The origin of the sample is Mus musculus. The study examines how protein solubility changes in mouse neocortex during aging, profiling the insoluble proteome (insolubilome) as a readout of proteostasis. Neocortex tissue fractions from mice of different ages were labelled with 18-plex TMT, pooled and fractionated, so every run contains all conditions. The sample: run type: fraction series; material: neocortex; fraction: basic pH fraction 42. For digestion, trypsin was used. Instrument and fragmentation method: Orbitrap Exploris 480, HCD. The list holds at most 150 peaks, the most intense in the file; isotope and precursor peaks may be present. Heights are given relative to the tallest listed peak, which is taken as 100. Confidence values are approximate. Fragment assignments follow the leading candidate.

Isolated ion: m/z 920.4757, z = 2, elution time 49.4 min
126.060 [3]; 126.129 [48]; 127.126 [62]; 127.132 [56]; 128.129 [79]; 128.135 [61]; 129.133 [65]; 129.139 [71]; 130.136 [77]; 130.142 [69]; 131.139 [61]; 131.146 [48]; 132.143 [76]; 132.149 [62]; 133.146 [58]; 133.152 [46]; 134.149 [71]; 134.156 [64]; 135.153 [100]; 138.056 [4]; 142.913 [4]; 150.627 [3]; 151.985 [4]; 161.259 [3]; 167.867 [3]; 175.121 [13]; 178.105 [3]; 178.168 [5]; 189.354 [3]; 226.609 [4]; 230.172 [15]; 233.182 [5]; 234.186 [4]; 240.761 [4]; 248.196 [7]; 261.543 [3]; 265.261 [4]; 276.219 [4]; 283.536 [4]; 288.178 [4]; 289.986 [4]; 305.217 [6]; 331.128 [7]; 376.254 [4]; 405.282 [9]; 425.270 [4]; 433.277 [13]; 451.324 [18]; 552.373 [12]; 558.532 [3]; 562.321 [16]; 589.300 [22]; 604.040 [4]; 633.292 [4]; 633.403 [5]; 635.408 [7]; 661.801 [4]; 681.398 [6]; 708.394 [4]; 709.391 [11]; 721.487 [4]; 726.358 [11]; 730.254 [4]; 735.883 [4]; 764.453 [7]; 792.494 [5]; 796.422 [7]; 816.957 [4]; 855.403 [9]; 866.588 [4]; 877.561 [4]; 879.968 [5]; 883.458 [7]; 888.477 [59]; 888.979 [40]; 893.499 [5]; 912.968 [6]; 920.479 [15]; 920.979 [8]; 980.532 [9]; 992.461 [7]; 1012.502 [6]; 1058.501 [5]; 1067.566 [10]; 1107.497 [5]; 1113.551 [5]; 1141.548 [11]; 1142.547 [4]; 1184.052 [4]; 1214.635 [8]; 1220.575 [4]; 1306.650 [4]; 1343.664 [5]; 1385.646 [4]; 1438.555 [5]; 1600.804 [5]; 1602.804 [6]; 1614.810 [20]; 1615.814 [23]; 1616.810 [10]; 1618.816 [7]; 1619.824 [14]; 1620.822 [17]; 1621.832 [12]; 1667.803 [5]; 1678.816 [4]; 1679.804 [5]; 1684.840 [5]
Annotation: y1 at 451.324, y2 at 552.373, b1 at 433.277, b2 at 562.321, b3 at 709.391, b4 at 796.422, b5 at 883.458, b6 at 1012.502, b7 at 1141.548, y3-CH4SO at 635.408, y4-CH4SO at 764.453, y5-CH4SO at 893.499, y6-CH4SO at 980.532, y7-CH4SO at 1067.566, y7-H2O at 1113.551, y8-CH4SO at 1214.635, a1 at 405.282, a3 at 681.398, parent-CH4SO 2+ at 888.477, parent 2+ at 920.479, whole tag at 305.217, tag reporter at 126.129, tag reporter at 127.126, tag reporter at 127.132, tag reporter at 128.129, tag reporter at 128.135, tag reporter at 129.133, tag reporter at 129.139, tag reporter at 130.136, tag reporter at 130.142, tag reporter at 131.139, tag reporter at 131.146, tag reporter at 132.143, tag reporter at 132.149, tag reporter at 133.146, tag reporter at 133.152, tag reporter at 134.149, tag reporter at 134.156, tag reporter at 135.153, parent-CH4SO 2+ isotope at 888.979, parent 2+ isotope at 920.979, b7 isotope at 1142.547
Best match: (tmtpro)-QEFSSEEM(ox)TK(tmtpro)
Conf.: very strong, 99%
Calculated mass: 1838.9217 Da
Mass error: +8.2 ppm
Cleavages seen: 9 of 9
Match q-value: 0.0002
Precursor neutral mass: 1838.937 Da